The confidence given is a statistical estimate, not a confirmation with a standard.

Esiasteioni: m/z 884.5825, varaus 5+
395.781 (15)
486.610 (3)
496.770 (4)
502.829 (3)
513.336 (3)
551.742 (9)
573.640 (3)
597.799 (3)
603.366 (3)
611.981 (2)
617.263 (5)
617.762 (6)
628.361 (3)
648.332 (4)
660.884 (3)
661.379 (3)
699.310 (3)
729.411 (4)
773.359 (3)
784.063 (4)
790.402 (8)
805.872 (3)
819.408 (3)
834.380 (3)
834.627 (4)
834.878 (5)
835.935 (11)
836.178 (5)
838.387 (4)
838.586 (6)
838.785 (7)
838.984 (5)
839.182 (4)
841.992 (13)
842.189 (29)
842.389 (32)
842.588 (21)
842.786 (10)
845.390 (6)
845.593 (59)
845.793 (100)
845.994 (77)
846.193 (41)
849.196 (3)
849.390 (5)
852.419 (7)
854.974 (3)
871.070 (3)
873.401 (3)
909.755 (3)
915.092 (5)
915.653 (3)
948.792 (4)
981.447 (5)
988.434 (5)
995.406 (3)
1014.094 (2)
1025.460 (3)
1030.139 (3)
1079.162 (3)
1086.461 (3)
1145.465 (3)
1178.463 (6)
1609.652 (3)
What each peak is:
y3^2+ 395.781
y5^2+ 502.829
y7^2+ 603.366
y8^2+ 660.884
y9^2+ 729.411
y9^3+ 486.610
b5 873.401
b6 988.434
b7^2+ 551.742
b8^2+ 617.263
b11 1609.652
b8^2+ isotope 617.762
Potential peptides:
- (tmt)-HNYNDDNMFNDQHNS(ph)IHT(ph)DMEHDNSVDGK(tmt)K(tmt) - 85%
Modified residues: a TMT 6/10/11-plex tag on the N-terminus, phosphorylation on S15, phosphorylation on T18, a TMT 6/10/11-plex tag on K29 and a TMT 6/10/11-plex tag on K30
Mass error: -0.1 ppm
Bond coverage: 10 of 29
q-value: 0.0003
Protein match: RNA-binding protein, putative (PF3D7_0723900, Q8IBL4)
Residues: 1070-1099
Neutral mass: 4417.876 Da
Stretches of unproven order: H1-D5, F9-D11, Q12-E21, N24-S25, V26-D27, G28-K30

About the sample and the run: Species: Plasmodium falciparum 3D7. Sample conditions: strain: 3D7 DiCre PP7-HA:loxP; material: schizonts (saponin-lysed parasite pellet); medium: RPMI 1640 with Albumax II in human erythrocytes; extract: SMOAC phosphopeptide enrichment, basic reversed-phase fractionation; tmt channels: vehicle (DMSO) vs rapamycin-induced PP7 disruption, 5 each; fraction: fraction 4. Cleaved with trypsin. Mass spectrometer Orbitrap Eclipse, fragmentation CID.